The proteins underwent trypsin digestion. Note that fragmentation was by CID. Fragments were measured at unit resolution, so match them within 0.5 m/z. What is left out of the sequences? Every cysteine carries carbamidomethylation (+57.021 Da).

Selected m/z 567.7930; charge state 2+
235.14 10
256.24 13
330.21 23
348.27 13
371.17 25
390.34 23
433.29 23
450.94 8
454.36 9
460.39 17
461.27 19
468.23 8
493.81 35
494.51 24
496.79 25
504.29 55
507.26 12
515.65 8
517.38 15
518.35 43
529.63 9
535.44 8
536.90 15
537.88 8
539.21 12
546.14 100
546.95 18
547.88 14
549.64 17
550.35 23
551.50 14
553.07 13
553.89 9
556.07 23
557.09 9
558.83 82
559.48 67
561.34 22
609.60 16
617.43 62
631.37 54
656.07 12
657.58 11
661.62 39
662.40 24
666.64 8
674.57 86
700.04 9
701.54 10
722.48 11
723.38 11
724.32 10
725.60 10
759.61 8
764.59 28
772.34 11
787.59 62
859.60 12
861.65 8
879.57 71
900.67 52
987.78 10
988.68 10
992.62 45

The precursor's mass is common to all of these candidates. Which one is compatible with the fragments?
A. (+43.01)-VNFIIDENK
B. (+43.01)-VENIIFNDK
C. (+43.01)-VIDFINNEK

Option C, (+43.01)-VIDFINNEK.

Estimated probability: 0.90
Peaks accounted for: precursor-H2O++ = 558.83 | y7+ = 879.57 | y5+ = 617.43 | y4+ = 504.29 | b5+ = 631.37 | y8+ = 992.62 | b4+ = 518.35 | y6+ = 764.59 | b3+ = 371.17 | y3+ = 390.34 | b2+ = 256.24 | b7+ = 859.60 | b8+ = 988.68 | y7-H2O+ = 861.65